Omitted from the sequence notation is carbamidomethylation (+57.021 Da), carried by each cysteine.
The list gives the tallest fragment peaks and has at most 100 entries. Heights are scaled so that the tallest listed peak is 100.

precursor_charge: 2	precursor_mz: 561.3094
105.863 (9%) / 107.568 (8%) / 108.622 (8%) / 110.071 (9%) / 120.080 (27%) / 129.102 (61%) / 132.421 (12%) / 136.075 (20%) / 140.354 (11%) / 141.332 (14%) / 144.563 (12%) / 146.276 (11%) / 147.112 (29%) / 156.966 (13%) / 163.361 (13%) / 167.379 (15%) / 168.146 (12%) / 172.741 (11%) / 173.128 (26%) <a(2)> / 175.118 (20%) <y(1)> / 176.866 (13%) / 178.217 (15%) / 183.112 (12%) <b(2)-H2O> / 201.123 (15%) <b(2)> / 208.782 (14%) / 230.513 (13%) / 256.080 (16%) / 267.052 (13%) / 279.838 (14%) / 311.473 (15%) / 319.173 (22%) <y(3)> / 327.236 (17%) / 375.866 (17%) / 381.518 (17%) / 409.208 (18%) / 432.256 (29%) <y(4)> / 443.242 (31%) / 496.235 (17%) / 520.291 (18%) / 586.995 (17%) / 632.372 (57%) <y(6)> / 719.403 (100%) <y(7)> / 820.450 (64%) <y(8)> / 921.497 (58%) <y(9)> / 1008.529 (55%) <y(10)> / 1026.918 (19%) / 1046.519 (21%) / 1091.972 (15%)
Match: LSTTSSLLSGR [0.99]
PTMs: none
Formula: C46H84N14O18
Monoisotopic mass: 1120.6088 Da
Precursor mass error: -4.1 ppm
Matched intensity: 43%
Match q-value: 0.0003
Source protein: UvrABC system protein B (uvrB, A5FHX1)
Residues: 122-132
Order taken from the database: S6-L7, S9-G10

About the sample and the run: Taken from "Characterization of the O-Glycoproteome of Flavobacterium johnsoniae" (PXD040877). The sample derives from Flavobacterium johnsoniae UW101. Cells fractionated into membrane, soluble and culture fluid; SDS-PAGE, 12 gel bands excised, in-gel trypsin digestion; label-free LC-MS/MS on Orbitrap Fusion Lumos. The protease used was trypsin. The instrument used was Orbitrap Fusion Lumos.